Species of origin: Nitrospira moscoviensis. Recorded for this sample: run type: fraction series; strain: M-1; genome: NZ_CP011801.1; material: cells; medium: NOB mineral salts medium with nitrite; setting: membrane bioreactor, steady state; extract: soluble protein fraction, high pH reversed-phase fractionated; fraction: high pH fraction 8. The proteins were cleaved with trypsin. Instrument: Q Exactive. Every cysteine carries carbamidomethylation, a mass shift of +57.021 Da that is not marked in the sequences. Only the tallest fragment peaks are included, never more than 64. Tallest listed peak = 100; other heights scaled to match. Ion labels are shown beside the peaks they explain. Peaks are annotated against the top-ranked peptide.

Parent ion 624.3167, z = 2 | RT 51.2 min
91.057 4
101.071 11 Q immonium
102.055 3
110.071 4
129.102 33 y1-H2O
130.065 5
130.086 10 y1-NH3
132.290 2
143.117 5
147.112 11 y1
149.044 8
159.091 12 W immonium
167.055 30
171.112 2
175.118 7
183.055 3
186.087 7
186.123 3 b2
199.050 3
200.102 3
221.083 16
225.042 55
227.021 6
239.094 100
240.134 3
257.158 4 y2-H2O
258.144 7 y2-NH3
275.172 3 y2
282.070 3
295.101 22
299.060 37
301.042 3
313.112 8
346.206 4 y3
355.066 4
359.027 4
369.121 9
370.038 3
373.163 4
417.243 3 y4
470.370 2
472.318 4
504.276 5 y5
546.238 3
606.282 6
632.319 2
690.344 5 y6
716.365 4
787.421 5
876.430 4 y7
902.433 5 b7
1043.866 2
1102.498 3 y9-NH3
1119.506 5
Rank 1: KGWWWSAAQK [90%]
PTMs: none; Mass error: -4.7 ppm; Share of listed intensity explained: 24%; Species: Nitrospira moscoviensis; Observed mass: 1246.619 Da; Order taken from the database: K1-G2